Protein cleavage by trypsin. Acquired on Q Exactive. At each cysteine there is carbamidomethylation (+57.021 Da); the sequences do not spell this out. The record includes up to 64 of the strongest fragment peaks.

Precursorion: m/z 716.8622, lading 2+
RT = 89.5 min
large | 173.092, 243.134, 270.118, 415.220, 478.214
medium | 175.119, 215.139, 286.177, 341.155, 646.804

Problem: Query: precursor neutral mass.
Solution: The m/z less the proton mass (1.00728), all multiplied by 2, is 1431.710 Da.

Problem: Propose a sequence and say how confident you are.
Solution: TAIELNEALHAHN, confident

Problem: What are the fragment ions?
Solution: 270.118 [y2 +HN]; 341.155 [y3 +A]; 478.214 [y4 +H]; 173.092 [b2 +TA]; 286.177 [b3 +I]; 415.220 [b4 +E]; 215.139 [int. IE-CO]; 243.134 [int. IE]

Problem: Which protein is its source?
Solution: 2,3,4,5-tetrahydropyridine-2,6-dicarboxylate N-succinyltransferase (dapD, G3XD76), residues 332 to 344.

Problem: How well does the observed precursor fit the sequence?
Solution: The mass error is -0.6 ppm, as the calculated m/z is 716.8626.